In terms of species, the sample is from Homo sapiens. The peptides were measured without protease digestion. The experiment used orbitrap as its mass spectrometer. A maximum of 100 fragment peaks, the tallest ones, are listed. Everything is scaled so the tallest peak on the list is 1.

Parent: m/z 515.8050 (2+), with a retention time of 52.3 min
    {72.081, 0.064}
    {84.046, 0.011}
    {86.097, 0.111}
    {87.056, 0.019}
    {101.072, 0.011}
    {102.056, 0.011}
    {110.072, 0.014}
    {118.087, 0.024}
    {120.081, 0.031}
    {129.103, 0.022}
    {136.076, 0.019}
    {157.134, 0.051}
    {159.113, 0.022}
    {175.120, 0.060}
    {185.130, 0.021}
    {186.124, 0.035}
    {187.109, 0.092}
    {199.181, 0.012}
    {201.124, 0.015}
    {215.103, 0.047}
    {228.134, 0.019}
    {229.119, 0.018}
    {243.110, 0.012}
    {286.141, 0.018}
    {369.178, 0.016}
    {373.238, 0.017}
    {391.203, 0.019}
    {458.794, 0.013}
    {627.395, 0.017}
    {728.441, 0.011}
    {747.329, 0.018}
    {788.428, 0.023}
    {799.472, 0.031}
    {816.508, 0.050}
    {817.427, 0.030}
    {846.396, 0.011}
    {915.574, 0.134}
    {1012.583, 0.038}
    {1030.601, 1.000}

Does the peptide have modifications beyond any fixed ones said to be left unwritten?
No modification to report.

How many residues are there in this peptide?
Residues: 9.

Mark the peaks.
V immonium	72.081
L/I immonium	86.097
y1+	175.120
a2+	187.109
b2+	215.103
b3+	286.141
b4-H2O+	369.178
y6++	373.238
y5-NH3+	627.395
y6-NH3+	728.441
y7+	816.508
y8+	915.574
p+	1030.601

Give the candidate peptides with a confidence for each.
DVATILSRR [99%]